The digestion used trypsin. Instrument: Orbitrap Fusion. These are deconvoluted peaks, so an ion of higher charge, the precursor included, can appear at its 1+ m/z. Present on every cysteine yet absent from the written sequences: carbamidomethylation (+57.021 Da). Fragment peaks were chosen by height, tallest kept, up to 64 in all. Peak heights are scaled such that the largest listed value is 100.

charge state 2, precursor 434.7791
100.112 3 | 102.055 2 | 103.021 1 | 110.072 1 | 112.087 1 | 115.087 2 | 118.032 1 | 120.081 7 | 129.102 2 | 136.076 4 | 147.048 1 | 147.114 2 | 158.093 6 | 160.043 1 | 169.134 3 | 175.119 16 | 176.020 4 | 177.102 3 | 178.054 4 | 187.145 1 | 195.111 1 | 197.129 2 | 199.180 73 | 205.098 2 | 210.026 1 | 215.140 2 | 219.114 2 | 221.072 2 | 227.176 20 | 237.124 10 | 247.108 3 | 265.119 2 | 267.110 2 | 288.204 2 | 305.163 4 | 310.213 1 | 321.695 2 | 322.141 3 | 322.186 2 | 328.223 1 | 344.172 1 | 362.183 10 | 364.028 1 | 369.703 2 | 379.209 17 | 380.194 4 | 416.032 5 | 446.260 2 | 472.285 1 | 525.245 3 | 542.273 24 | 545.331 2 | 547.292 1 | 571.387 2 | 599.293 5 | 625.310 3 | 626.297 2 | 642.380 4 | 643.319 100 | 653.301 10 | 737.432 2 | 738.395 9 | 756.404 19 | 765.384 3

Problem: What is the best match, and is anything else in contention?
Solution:
1) LLPVGELK (prob. 0.90)

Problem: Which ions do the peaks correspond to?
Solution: y1 +K = 147.114, y4 +GEL = 446.260, y5 +V = 545.331, y6 +P = 642.380, y6++ = 321.695, b2 +LL = 227.176, y1-H2O = 129.102, a2 = 199.180, internal-LPV = 310.213, imm E = 102.055